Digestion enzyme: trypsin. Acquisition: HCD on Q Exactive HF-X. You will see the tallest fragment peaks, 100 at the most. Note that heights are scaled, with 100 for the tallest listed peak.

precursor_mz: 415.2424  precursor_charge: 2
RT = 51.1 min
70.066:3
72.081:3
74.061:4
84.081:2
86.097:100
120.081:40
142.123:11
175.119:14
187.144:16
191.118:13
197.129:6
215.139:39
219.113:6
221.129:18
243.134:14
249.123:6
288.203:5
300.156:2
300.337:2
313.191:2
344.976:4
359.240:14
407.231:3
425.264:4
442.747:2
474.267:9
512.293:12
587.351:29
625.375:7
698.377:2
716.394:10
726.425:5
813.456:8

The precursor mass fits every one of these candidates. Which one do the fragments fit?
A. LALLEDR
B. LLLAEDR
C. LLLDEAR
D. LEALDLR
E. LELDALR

Final answer: E, LELDALR.

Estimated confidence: 0.99
Fragment matches: L/I immonium (86.10), a2 (215.14), y5 (587.35), y1 (175.12), b2 (243.13), y3 (359.24), y6 (716.39), y4 (474.27), y2 (288.20), y6-H2O (698.38), int LDA (300.16)
Probable second peptide in the scan: LTFASTLSHLR, charge 3, m/z 415.90; its peaks: y3 (425.26), y4 (512.29), y5 (625.38), y6 (726.43), y7 (813.46)